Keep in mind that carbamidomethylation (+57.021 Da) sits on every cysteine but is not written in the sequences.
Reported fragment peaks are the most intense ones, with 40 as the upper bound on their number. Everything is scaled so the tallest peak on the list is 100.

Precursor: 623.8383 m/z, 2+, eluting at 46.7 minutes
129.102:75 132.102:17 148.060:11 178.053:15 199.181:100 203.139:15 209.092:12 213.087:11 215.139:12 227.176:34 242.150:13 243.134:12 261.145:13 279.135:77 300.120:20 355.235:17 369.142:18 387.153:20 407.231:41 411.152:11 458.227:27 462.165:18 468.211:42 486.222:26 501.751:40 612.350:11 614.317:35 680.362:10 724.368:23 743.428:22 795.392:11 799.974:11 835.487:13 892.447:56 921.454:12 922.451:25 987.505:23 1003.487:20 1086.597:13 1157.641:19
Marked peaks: a2 at 199.18, internal PD at 213.09, b2 at 227.18, internal IQ at 242.15, y2 at 279.14, internal PDS at 300.12, b3 at 355.24, internal PDSS at 387.15, y3 at 407.23, internal PDSSV at 486.22, y9-18^2 at 501.75, internal PDSSVK at 614.32, y6 at 680.36, y7 at 795.39, y8 at 892.45
Likeliest peptide: LIQPDSSVKPY 99%
Mods: none | Formula: C57H91N13O18 | Monoisotopic mass: 1245.6605 Da | Precursor mass error: +1.2 ppm | Explained intensity: 51% | Source protein: Fibrinogen beta chain (FGB, P02675) | Position in protein: 256-266 | Species: Homo sapiens | Neutral mass: 1245.662 Da

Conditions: This sample is of Homo sapiens origin. The digesting enzyme was chymotrypsin. Measured on Orbitrap Eclipse (HCD).